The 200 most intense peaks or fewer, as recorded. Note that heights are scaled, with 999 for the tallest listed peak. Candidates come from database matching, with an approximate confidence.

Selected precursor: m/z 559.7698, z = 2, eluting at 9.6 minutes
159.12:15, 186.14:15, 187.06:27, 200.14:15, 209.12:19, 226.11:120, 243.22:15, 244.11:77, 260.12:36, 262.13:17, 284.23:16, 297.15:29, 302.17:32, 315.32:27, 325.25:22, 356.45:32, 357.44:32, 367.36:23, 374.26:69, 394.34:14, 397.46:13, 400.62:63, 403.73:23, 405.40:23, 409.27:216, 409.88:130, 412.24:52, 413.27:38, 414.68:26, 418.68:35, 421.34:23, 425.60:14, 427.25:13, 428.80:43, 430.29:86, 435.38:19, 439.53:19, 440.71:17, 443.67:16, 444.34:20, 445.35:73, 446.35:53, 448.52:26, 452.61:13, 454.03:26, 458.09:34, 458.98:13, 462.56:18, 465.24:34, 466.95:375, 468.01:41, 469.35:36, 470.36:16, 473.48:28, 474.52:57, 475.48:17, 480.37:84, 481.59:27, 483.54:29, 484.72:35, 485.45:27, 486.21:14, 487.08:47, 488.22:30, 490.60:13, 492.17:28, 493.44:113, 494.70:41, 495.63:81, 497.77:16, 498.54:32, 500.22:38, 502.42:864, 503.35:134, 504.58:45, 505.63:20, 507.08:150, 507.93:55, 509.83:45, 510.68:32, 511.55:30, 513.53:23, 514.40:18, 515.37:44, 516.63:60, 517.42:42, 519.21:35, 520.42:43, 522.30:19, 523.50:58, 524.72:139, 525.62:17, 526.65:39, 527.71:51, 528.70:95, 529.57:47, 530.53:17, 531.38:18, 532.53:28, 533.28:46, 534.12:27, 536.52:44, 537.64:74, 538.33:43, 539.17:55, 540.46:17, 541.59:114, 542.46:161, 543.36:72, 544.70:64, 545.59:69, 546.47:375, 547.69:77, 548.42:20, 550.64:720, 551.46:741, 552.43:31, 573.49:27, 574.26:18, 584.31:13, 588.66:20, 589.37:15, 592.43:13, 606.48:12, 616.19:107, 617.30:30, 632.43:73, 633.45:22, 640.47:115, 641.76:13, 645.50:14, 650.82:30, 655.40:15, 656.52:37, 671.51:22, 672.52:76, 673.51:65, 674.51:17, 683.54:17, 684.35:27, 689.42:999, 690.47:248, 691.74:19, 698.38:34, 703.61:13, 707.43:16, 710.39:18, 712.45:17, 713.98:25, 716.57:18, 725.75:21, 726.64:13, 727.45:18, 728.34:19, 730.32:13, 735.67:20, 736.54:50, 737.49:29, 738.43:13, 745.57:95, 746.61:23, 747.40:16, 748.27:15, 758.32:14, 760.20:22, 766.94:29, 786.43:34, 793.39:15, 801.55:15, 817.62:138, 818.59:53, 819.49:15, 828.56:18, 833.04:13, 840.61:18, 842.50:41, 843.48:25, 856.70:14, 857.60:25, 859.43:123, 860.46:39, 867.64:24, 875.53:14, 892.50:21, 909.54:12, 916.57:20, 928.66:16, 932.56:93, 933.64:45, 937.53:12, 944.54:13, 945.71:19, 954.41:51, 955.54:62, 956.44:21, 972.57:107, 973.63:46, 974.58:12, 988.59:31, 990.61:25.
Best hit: DADKGEENIK - 0.99
Calculated mass: 1117.5251 Da
Share of listed intensity explained: 41%
Bonds covered: 9 of 9
Taxon: Bacillus subtilis
Neutral mass: 1117.525 Da
Peptide ends: one end was not made by the enzyme
Peak identities: {"689.42": "y(6)", "502.42": "y(9)^2", "550.64": "parent-H2O^2", "466.95": "y(8)^2", "690.47": "y(6) isotope", "409.27": "y(7)^2", "817.62": "y(7)", "503.35": "y(4)", "859.43": "b(8)", "493.44": "y(9)-H2O^2", "972.57": "b(9)", "616.19": "b(6)", "932.56": "y(8)", "430.29": "b(4)", "632.43": "y(5)", "374.26": "y(3)", "818.59": "y(7) isotope", "412.24": "b(4)-H2O", "973.63": "b(9) isotope", "933.64": "y(8) isotope", "860.46": "b(8) isotope", "302.17": "b(3)", "617.30": "b(6) isotope", "187.06": "b(2)", "633.45": "y(5) isotope"}

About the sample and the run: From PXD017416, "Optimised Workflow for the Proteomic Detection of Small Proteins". In terms of species, the sample is from Bacillus subtilis subsp. subtilis str. 168. Digestion: trypsin. Dissociation method: CID. MS2 resolution: low (0.5 m/z tolerance).